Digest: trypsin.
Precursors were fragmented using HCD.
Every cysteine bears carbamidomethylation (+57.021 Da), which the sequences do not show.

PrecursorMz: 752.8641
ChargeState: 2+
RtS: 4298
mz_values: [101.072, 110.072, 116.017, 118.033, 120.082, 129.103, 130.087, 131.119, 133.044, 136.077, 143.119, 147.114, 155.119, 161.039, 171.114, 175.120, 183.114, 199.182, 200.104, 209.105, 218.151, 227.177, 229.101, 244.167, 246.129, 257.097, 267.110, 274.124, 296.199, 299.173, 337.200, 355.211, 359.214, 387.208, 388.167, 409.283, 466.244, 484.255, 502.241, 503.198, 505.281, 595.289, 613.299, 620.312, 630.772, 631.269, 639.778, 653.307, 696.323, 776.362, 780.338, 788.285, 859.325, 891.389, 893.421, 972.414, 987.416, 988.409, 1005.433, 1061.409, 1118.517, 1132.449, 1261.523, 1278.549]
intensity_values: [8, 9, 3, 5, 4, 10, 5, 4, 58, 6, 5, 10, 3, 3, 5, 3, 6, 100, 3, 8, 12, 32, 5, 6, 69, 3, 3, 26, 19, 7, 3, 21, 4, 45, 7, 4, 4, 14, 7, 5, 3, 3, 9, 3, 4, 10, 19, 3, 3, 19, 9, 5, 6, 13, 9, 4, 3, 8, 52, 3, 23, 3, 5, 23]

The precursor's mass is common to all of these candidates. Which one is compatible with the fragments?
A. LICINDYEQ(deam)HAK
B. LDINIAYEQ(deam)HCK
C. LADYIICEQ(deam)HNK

The answer is A, LICINDYEQ(deam)HAK. Matching the b and y ions to the spectrum gives 14 for A, 2 for B and 2 for C.

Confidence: secure
Labelled peaks: 147.114: y1, 218.151: y2, 355.211: y3, 484.255: y4, 613.299: y5, 776.362: y6, 891.389: y7, 1005.433: y8, 1118.517: y9, 1278.549: y10, 639.778: y10²⁺, 696.323: y11²⁺, 227.177: b2, 387.208: b3, 129.103: y1-H2O, 130.087: y1-NH3, 337.200: y3-H2O, 466.244: y4-H2O, 595.289: y5-H2O, 987.416: y8-H2O, 988.409: y8-NH3, 1261.523: y10-NH3, 630.772: y10-H2O²⁺, 631.269: y10-NH3²⁺, 199.182: a2, 359.214: a3, 209.105: int HA, 246.129: int IC-CO, 267.110: int Q(deam)H, 274.124: int IC, 388.167: int CIN, 503.198: int CIND, 110.072: imm H, 133.044: imm C(cam), 136.077: imm Y